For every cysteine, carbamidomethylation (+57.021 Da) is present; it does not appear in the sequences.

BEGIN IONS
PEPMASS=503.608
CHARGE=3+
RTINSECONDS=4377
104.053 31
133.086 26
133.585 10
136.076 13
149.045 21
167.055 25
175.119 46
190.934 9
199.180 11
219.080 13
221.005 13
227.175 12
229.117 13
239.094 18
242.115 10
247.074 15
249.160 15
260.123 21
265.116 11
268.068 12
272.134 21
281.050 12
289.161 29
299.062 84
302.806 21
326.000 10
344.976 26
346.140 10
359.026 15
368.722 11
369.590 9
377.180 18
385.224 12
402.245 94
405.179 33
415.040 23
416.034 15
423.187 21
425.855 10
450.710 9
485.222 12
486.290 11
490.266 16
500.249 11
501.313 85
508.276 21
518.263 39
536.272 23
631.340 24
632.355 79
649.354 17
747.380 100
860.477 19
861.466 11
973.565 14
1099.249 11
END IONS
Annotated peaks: {"175.119": "y1 +R", "289.161": "y2 +N", "402.245": "y3 +L", "501.313": "y4 +V", "632.355": "y5 +M", "747.380": "y6 +D", "260.123": "b3 +TGT", "423.187": "b4 +Y", "536.272": "b5 +I", "649.354": "b6 +L", "272.134": "y2-NH3", "385.224": "y3-NH3", "242.115": "b3-H2O", "405.179": "b4-H2O", "518.263": "b5-H2O", "631.340": "b6-H2O", "508.276": "a5", "199.180": "internal-IL-CO", "219.080": "internal-DM-CO", "227.175": "internal-IL", "229.117": "internal-ID", "247.074": "internal-DM", "265.116": "internal-TY", "346.140": "internal-DMV", "104.053": "imm M", "136.076": "imm Y"}
Interpretation: TGTYILIDMVLNR
Probability correct: 99%
Also possible: none
Mods: none
Monoisotopic mass: 1507.8069 Da
Matched intensity: 61%
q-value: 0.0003
Measured neutral mass: 1507.802 Da

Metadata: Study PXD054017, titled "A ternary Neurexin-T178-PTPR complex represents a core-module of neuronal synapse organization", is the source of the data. The study covers Mus musculus and Rattus norvegicus. Proteolysis: trypsin.